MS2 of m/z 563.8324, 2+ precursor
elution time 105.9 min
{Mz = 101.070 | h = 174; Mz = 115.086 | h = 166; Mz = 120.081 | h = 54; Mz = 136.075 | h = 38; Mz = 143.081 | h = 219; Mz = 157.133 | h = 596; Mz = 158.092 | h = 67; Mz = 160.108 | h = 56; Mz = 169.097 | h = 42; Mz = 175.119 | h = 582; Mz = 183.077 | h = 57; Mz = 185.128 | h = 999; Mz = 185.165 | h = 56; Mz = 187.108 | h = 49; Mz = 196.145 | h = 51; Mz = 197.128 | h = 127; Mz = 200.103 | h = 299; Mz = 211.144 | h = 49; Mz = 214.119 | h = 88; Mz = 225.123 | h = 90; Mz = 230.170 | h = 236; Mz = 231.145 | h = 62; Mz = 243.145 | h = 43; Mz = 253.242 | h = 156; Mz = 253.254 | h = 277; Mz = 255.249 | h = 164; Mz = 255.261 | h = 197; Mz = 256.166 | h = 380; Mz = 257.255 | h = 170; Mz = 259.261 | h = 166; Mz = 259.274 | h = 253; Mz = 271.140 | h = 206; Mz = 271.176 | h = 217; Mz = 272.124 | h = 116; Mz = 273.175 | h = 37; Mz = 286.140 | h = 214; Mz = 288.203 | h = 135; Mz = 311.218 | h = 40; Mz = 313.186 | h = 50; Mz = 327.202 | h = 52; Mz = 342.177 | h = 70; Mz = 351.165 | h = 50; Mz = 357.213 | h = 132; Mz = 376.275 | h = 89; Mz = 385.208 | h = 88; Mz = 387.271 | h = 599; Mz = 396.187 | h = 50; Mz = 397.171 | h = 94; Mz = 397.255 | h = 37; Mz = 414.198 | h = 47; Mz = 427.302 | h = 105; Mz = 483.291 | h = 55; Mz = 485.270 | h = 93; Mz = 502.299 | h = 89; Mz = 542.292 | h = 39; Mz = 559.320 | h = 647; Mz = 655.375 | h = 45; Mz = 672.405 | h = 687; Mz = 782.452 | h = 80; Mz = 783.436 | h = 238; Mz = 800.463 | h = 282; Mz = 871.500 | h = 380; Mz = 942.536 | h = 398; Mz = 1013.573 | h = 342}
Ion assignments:
y1	175.12
y2	288.20
y3	387.27
y4	502.30
y5	559.32
y6	672.41
y7	800.46
y8	871.50
y9	942.54
y10	1013.57
b2	185.13
b3	256.17
b4	327.20
y1-NH3	158.09
y2-NH3	271.18
y4-NH3	485.27
y5-NH3	542.29
y6-NH3	655.38
y7-H2O	782.45
y7-NH3	783.44
a2	157.13
int(AA-CO)	115.09
int(AA)	143.08
int(AQ)	200.10
int(AAA)	214.12
int(AAQ)	271.14
int(GDV)	272.12
int(LGD)	286.14
int(AQL)	313.19
int(AAAQ)	342.18
int(LGDV)	385.21
int(QLGD)	414.20
imm Q	101.07
First choice: IAAAQLGDVLR - near certain, 99%
Formula: C49H87N15O15
Theoretical neutral mass: 1125.6506 Da
Mass error: -0.3 ppm
Explained intensity: 74%
Organism: Mytilus galloprovincialis
Observed mass: 1125.650 Da
Residues whose order the peaks leave open: none

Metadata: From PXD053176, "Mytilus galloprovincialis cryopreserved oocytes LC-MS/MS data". The sample material stems from Mytilus galloprovincialis. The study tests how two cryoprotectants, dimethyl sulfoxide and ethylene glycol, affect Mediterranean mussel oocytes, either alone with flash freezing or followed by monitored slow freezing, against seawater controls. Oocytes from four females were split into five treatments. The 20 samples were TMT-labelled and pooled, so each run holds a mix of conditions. Sample conditions: material: oocytes; multiplexed conditions: seawater control, DMSO 1.5 M, ethylene glycol 1.5 M, each cryoprotectant with flash freezing or monitored slow freezing; fraction: 3. Proteolysis: trypsin. Run on LTQ Orbitrap Elite.